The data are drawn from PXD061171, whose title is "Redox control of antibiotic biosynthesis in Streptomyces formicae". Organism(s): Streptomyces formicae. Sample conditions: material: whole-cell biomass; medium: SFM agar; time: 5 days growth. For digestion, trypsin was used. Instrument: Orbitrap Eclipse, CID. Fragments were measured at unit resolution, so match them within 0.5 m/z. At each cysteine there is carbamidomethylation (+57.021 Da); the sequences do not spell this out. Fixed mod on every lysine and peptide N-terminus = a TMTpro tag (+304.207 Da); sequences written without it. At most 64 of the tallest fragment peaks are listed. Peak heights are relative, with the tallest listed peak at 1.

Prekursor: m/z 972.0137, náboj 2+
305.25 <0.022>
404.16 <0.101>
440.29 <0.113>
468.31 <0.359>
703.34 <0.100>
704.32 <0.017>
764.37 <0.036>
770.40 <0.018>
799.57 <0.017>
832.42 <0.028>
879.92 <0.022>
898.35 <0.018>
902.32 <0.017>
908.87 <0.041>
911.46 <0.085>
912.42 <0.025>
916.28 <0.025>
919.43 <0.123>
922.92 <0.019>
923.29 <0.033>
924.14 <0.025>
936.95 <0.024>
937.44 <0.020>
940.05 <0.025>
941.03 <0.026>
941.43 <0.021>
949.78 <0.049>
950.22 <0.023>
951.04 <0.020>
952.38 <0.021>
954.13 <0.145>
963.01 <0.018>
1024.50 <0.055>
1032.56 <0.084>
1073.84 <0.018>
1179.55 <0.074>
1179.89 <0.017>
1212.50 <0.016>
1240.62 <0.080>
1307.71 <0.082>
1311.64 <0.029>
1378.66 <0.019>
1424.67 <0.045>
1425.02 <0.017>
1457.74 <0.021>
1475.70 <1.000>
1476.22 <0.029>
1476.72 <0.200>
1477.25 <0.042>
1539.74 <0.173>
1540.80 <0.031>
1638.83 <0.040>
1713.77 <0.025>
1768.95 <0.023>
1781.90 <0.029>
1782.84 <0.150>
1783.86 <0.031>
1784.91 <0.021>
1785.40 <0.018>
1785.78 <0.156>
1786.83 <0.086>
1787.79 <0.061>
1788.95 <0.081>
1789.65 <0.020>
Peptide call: YPAQFISEAIDQTR (prob. 99%)
Molecular formula: C81[13C]7H136N20[15N]2O27 | Precursor mass error: +0.4 ppm | Explained intensity: 61% | Bonds covered: 11 of 13 | Species: Streptomyces formicae
Peaks accounted for:
* 404.16 = y3
* 440.29 = a1
* 468.31 = b1
* 703.34 = y6
* 704.32 = y6 isotope
* 764.37 = b4
* 832.42 = y7
* 911.46 = b5
* 912.42 = b5 isotope
* 919.43 = y8
* 1024.50 = b6
* 1032.56 = y9
* 1179.55 = y10
* 1240.62 = b8
* 1307.71 = y11
* 1311.64 = b9
* 1424.67 = b10
* 1457.74 = y13-18
* 1475.70 = y13
* 1539.74 = b11
* 1540.80 = b11 isotope
* 1768.95 = b13